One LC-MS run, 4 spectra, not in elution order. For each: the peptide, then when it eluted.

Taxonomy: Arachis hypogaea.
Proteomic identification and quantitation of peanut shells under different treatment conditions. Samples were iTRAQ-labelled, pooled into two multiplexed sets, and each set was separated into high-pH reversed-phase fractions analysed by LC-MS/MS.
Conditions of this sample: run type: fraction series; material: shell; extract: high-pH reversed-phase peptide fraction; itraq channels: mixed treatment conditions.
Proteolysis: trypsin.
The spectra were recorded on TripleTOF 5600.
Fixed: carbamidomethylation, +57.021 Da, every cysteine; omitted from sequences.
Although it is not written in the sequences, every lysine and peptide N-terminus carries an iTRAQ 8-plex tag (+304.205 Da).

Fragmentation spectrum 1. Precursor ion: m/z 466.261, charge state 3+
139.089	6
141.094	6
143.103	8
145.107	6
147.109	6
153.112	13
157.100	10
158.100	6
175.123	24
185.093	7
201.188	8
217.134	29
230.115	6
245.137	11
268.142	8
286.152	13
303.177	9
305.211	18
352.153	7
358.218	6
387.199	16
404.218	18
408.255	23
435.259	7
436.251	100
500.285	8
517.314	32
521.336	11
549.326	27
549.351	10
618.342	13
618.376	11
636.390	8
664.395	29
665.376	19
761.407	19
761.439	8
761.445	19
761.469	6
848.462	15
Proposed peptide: MISPFLTQR
ID confidence: near certain
Competing matches: none
Fragment annotation: 185.093 [int(SP)] | 230.115 [int(TQ)] | 286.152 [y2-NH3] | 303.177 [y2] | 305.211 [intact tag] | 387.199 [y3-NH3] | 404.218 [y3] | 408.255 [a1] | 436.251 [b1] | 500.285 [y4-NH3] | 517.314 [y4] | 521.336 [a2] | 549.326 [b2] | 761.439 [y6] | 848.462 [y7]
RT (min): 35.0

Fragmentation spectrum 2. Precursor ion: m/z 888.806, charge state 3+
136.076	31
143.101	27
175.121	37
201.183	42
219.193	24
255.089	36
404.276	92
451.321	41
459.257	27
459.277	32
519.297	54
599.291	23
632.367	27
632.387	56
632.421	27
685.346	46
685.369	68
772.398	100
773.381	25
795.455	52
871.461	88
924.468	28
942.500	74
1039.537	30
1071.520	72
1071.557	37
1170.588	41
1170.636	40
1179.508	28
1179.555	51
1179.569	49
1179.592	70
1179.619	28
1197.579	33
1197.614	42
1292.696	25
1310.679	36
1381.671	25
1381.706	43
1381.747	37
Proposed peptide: VDLYEN(deam)GTIAIVEAVSPELGNR
ID confidence: near certain
Competing matches: none
Fragment annotation: 136.076 [immonium Y] | 175.121 [y1] | 404.276 [b1] | 632.387 [b3] | 685.369 [y6] | 772.398 [y7] | 795.455 [b4] | 871.461 [y8] | 942.500 [y9] | 1039.537 [b6] | 1071.557 [y10] | 1170.588 [y11] | 1179.592 [b8-H2O] | 1197.579 [b8] | 1310.679 [b9] | 1381.706 [b10]
RT (min): 58.1

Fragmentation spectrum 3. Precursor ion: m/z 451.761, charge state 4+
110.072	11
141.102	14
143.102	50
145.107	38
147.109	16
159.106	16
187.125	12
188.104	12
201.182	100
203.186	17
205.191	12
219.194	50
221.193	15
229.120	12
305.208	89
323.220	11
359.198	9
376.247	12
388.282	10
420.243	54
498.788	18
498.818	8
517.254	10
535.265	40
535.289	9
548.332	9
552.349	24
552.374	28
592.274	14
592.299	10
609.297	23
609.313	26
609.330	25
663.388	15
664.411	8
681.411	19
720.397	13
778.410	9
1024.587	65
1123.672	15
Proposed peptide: DN(deam)GKVETK
ID confidence: near certain
Competing matches: none
Fragment annotation: 420.243 [b1] | 517.254 [b2-H2O] | 535.265 [b2] | 552.374 [y2] | 592.299 [b3] | 663.388 [y3-H2O] | 681.411 [y3] | 1024.587 [b4] | 1123.672 [b5]
RT (min): 4.2

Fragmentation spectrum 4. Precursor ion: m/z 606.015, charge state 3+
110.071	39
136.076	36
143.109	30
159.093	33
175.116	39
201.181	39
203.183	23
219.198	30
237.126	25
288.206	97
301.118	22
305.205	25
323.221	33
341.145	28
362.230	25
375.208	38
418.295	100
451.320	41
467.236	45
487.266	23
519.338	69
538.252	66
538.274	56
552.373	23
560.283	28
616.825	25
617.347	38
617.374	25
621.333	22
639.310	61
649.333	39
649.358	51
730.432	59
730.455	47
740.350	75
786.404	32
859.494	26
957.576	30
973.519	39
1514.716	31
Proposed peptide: ITPNQ(deam)NIILTDIR
ID confidence: very likely
Competing matches: ITPN(deam)QNIILTDIR, long shot
Fragment annotation, taking the likeliest candidate: 175.116 [y1] | 288.206 [y2] | 341.145 [int(PNQ(deam))] | 418.295 [b1] | 519.338 [b2] | 617.374 [y5] | 649.358 [y11^2] | 730.432 [b4] | 730.455 [y6] | 859.494 [b5] | 957.576 [y8] | 973.519 [b6]
RT (min): 36.6